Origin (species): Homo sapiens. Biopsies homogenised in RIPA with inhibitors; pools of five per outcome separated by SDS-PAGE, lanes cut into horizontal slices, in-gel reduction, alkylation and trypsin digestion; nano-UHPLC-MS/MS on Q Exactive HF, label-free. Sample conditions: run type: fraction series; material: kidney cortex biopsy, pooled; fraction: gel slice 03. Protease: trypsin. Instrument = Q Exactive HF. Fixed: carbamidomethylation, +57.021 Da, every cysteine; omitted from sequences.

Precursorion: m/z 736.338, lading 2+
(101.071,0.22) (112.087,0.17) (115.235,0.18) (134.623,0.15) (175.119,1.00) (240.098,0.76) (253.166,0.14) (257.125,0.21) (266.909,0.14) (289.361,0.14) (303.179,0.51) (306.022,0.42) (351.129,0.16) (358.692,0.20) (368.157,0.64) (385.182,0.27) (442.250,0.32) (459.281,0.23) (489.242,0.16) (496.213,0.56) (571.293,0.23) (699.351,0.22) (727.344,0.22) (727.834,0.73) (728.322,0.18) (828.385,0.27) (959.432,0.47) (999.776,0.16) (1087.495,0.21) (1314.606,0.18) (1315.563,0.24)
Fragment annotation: 175.119: y1+ +R | 303.179: y2+ +Q | 459.281: y3+ +R | 358.692: y5++ +QE | 240.098: b2+ +[-17.0265]-QQ | 368.157: b3+ +Q | 496.213: b4+ +Q | 442.250: y3-NH3+ | 571.293: y4-NH3+ | 699.351: y5-NH3+ | 828.385: y6-NH3+ | 959.432: y7-NH3+ | 1087.495: y8-NH3+ | 351.129: b3-NH3+ | 727.344: prec-H2O++ | 727.834: prec-NH3++ | 257.125: internal QQ | 385.182: internal QQQ | 101.071: Q immonium | 112.087: R-NH3 immonium
Matches:
1. [-17.0265]-QQQQMEQERQR (very high, 99%)
Molecular formula: C57H94N22O22S | Monoisotopic mass: 1470.6634 Da | Protein match: Plectin (PLEC, Q15149) | Position in protein: 2674-2684 | Precursor neutral mass: 1470.661 Da | Residues the ladder does not order: Q1-Q2, M5-E6, Q7-E8